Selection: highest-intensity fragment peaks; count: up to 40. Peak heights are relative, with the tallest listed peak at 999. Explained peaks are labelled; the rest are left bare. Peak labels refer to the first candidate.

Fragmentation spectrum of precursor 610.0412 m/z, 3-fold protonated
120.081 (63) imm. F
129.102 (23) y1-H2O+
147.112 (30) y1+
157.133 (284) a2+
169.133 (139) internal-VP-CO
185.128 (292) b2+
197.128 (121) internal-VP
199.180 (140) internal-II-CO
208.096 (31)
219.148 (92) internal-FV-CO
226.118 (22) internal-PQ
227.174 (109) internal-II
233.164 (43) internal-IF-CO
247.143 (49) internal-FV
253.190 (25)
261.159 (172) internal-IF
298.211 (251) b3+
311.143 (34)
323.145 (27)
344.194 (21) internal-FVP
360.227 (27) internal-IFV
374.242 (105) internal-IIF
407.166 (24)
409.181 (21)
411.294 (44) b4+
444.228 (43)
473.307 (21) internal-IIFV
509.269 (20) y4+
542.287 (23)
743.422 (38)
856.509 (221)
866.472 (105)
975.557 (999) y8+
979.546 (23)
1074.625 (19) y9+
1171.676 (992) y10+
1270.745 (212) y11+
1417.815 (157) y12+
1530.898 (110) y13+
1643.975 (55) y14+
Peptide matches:
  AIIIFVPVPQLKSFQK (confidence 99%)
Modified residues: none; Precursor error: -0.2 ppm; Matched intensity: 88%; Protein: Small ribosomal subunit protein eS7 (RPS7, P62081); Species: Homo sapiens; Neutral mass: 1827.102 Da

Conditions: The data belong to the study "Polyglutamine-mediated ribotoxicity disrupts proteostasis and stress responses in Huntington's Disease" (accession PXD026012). The study's record names Homo sapiens and Mus musculus. Recorded for this sample: method: HCD, Orbitrap MS/MS peak list (MaxQuant). The peptides result from digestion with trypsin. The software merged each recognised isotope cluster into one peak at charge 1.